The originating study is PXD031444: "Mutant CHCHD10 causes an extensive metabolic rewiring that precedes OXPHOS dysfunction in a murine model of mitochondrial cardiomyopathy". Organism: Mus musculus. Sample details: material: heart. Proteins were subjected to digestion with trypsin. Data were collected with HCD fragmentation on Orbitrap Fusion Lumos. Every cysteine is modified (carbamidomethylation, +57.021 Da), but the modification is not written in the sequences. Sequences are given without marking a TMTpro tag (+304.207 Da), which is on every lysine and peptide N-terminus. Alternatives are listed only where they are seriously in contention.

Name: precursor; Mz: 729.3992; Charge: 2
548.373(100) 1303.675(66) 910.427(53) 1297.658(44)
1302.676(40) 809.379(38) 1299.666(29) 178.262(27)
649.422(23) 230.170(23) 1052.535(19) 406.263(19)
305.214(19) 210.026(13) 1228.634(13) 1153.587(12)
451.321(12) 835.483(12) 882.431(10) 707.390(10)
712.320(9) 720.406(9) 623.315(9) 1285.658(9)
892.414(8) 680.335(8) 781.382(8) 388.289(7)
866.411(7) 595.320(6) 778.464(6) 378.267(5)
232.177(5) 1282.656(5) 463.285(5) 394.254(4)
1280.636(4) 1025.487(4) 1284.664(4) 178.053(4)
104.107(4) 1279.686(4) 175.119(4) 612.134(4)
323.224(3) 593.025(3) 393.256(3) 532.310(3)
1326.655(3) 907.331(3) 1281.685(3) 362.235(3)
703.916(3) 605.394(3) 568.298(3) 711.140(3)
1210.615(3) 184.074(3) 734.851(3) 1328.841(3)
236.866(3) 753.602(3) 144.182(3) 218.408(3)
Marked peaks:
  305.214 cleaved tag
  378.267 a1
  406.263 b1
  451.321 y1
  463.285 b2
  548.373 y2
  595.320 a3
  623.315 b3
  649.422 y3
  680.335 b4
  778.464 y4
  781.382 a5
  809.379 b5
  835.483 y5
  882.431 a6
  892.414 b6-18
  910.427 b6
  1052.535 y7
Top hit: TGCGETPK
Match probability: 0.99
Other contenders: none close
Molecular formula: C49[13C]14H106N12[15N]4O20S
Theoretical neutral mass: 1456.7841 Da
Observed mass: 1456.784 Da